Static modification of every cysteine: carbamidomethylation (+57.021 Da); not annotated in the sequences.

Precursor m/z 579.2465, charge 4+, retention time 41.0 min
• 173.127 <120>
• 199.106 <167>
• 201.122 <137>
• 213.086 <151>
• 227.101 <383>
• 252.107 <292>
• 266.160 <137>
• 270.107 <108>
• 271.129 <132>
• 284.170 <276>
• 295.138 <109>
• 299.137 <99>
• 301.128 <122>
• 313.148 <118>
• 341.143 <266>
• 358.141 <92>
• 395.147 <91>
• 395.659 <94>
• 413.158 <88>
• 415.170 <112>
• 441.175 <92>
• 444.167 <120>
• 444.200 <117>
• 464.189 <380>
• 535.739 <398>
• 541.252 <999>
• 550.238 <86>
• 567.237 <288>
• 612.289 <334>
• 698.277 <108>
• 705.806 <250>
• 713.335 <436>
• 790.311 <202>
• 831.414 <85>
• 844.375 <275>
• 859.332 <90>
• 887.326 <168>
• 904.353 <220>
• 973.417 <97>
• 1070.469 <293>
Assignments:
int PE-CO 199.11
int PD 213.09
int PE 227.10
int HN 252.11
y_2-H2O 266.16
int PN(+0.98)G 270.11
y_4++ 271.13
y_2 284.17
a_2 299.14
int YH 301.13
int PN(+0.98)GA 341.14
int PEM 358.14
int PCH 395.15
b_6++ 395.66
int YHN 415.17
b_7-NH3++ 444.17
y_3 444.20
b_3 464.19
y_9++ 535.74
y_4 541.25
int PN(+0.98)GAPE 567.24
y_5 612.29
y_13++ 705.81
y_6 713.34
b_6 790.31
y_7 844.38
b_7-NH3 887.33
b_7 904.35
y_8 973.42
y_9 1070.47
Proposed sequence: YYHNPDNPN(+0.98)GAPEMTAPCHK - 0.90
Mods: deamidation on N9
Chemical formula: C99H140N28O33S2
Share of listed intensity explained: 87%
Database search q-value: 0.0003
Protein match: Alpha-2-macroglobulin bait region domain-containing protein (LOC115568978, A0A671UBV1)
Residues: 269-288
Order not shown by the fragments: Y1-H3, N4-D6, P8-A11, H19-K20

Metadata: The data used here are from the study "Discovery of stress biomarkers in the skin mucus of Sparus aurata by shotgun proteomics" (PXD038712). The analysed material came from Sparus aurata. The sample: material: skin mucus; treatment: hypoxia. The enzyme used for digestion was trypsin. Data were collected on Q Exactive.